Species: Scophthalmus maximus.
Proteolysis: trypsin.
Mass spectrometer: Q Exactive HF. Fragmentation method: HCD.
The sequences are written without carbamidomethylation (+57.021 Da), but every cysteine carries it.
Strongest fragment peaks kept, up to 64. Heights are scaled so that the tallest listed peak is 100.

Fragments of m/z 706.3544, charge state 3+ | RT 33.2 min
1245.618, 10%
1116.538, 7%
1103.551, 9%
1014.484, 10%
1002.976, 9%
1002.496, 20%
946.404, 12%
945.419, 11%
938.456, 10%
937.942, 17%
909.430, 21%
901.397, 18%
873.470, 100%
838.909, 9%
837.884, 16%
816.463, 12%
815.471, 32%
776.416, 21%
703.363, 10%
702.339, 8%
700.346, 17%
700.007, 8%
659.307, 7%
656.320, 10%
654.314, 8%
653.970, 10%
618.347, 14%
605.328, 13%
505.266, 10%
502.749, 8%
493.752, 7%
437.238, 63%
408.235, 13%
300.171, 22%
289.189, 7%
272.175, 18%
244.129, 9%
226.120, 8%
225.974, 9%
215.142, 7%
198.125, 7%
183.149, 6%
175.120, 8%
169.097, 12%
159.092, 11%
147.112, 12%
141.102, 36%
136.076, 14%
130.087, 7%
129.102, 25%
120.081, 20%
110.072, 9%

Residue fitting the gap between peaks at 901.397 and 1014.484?
Delta = 113.087; match: leucine or isoleucine (L/I) (residue mass 113.084).

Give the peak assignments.
129.102 y1-H2O, 130.087 y1-NH3, 141.102 internal-PA-CO, 147.112 y1, 159.092 immonium W, 169.097 internal-PA, 244.129 y5-H2O^2+, 272.175 a2, 289.189 y3, 300.171 b2, 437.238 y9^2+, 505.266 y5, 618.347 y6, 700.346 precursor-H2O^3+, 776.416 y8, 873.470 y9, 901.397 b7, 909.430 y17^2+, 1002.496 y10, 1014.484 b8, 1103.551 y11

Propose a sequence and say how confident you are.
IWNEDKDITEPASLSEAAK
Reliability: very high, 99%

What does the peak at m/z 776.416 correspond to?
m/z: 776.416 | Ion: y8 | Description: the last 8 residues (ASLSEAAK), charge 1+